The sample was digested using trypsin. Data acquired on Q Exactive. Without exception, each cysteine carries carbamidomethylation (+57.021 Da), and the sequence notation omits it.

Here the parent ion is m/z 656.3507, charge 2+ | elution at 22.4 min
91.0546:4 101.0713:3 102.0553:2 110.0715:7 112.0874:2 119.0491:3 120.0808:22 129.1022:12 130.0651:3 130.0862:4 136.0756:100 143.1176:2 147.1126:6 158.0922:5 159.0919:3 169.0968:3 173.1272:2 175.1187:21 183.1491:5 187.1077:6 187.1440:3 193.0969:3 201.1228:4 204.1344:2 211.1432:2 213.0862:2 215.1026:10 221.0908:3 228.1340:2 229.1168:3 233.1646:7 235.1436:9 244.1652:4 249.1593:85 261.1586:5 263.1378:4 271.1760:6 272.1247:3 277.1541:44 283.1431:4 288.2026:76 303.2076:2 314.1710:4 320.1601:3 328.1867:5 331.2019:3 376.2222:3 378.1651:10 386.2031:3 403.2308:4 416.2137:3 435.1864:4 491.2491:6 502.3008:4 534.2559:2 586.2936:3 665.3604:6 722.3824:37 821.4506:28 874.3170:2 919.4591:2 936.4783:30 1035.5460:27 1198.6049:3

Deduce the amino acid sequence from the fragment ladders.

The neutral mass calculated from the precursor m/z 656.3507 and charge 2+ is 1310.687 Da.

y series from the C-terminal end, starting value H2O + H+ (19.018):
y1 175.1187: +156.1009 = R
y2 288.2026: +113.0839 = L/I
y3 403.2308: +115.0282 = D
y4 502.3008: +99.0700 = V
y5 665.3604: +163.0596 = Y
y6 722.3824: +57.0220 = G
y7 821.4506: +99.0682 = V
y8 936.4783: +115.0277 = D
y9 1035.5460: +99.0677 = V
y10 1198.6049: +163.0589 = Y
Final y -> MH+: 113.09 = L/I

b-ion series, N-terminus onward, starting at 1.007 (a proton):
b2 277.1541: +276.1468 = a gap that fits L/I + Y (order open)
b3 376.2222: +99.0681 = V
b4 491.2491: +115.0269 = D

The matched peptide is LYVDVGYVDLR, calculated mass 1310.687 Da. The steps do not tell L from I, so the letters chosen there are not shown by the ladders.

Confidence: 99%
Matched peaks: 136.0756 -> immonium Y; 249.1593 -> a2; 288.2026 -> y2; 277.1541 -> b2; 722.3824 -> y6; 936.4783 -> y8; 821.4506 -> y7; 1035.5460 -> y9; 175.1187 -> y1; 378.1651 -> int YVD; 215.1026 -> int VD; 235.1436 -> int YV-CO; 187.1077 -> int VD-CO; 491.2491 -> b4; 271.1760 -> y2-NH3; 665.3604 -> y5; 158.0922 -> y1-NH3; 328.1867 -> int VDL; 201.1228 -> int DL-CO; 435.1864 -> int DVGY; 263.1378 -> int YV; 403.2308 -> y3; 502.3008 -> y4; 314.1710 -> int VDV; 386.2031 -> y3-NH3; 1198.6049 -> y10; 272.1247 -> int DVG; 193.0969 -> int GY-CO; 376.2222 -> b3; 221.0908 -> int GY; 229.1168 -> int DL; 320.1601 -> int VGY; 112.0874 -> immonium R-NH3; 919.4591 -> y8-NH3